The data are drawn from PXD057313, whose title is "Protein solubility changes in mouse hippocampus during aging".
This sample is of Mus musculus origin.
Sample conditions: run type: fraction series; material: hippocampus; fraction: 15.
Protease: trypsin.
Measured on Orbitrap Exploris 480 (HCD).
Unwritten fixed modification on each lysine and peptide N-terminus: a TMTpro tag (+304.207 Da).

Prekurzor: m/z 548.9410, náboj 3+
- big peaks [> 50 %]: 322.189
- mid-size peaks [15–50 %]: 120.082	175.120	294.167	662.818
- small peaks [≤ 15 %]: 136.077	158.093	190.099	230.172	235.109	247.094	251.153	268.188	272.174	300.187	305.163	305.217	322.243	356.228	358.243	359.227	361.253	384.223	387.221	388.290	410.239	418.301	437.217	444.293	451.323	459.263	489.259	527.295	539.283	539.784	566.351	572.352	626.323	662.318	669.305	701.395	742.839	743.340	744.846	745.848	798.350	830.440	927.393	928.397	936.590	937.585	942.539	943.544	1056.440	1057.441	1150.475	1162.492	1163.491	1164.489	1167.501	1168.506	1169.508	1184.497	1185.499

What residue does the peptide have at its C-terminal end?
Arginine, i.e. R.

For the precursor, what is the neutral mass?
First m/z − 1.00728, then × 3: 1643.801 Da.

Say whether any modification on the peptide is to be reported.
No, there is none to report.

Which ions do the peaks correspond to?
y1 +R 175.120, y2 +F 322.189, y3 +D 437.217, y5 +TM 669.305, y6 +E 798.350, y7 +E 927.393, y8 +E 1056.440, y9 +Q 1184.497, b6++ 539.283, b8++ +MD 662.318, y1-NH3 158.093, y2-NH3 305.163, b2-NH3 572.352, b3-NH3 701.395, b4-NH3 830.440, imm(F) 120.082, cleaved tag 305.217, b6++ isotope 539.784, y7 isotope 928.397, y8 isotope 1057.441

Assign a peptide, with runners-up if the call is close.
RQEEETMDFR - very strong, 99%

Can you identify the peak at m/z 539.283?
The peak at m/z 539.283 is b6++: the first 6 residues (RQEEET), charge 2+.

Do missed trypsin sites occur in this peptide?
1 (after R1).

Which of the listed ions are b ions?
b6 and b8.

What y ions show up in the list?
y1, y2, y3, y5, y6, y7, y8 and y9.